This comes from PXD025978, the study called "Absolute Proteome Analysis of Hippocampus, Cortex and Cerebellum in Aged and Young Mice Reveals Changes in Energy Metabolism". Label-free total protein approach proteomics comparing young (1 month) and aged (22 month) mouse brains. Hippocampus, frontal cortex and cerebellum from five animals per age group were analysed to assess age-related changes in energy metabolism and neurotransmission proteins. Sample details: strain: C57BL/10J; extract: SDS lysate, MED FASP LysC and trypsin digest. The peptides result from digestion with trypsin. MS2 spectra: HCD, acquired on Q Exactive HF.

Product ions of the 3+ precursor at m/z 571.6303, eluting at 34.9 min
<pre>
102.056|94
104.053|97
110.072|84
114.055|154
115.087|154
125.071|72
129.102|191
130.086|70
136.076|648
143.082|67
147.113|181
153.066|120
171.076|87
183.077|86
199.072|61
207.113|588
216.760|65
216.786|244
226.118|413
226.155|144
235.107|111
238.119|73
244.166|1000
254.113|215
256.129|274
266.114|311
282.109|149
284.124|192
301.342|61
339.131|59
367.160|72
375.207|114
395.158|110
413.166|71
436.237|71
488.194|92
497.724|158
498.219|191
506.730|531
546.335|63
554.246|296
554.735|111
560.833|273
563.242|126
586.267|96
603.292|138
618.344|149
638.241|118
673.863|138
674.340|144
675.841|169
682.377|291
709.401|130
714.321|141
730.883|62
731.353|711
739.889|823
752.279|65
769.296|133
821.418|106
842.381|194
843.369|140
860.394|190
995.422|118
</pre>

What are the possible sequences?
AYDQDARLAYGSRVK 0.99

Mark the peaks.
{"129.10": "y1-H2O", "130.09": "y1-NH3", "136.08": "immonium Y", "147.11": "y1", "207.11": "a2", "235.11": "b2", "546.34": "y5", "560.83": "y10(2+)", "618.34": "y11(2+)", "673.86": "y12-NH3(2+)", "682.38": "y12(2+)", "709.40": "y6", "730.88": "y13-H2O(2+)", "739.89": "y13(2+)", "821.42": "y14(2+)"}

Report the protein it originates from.
Teneurin-4 (Tenm4, Q3UHK6), residues 47 to 61.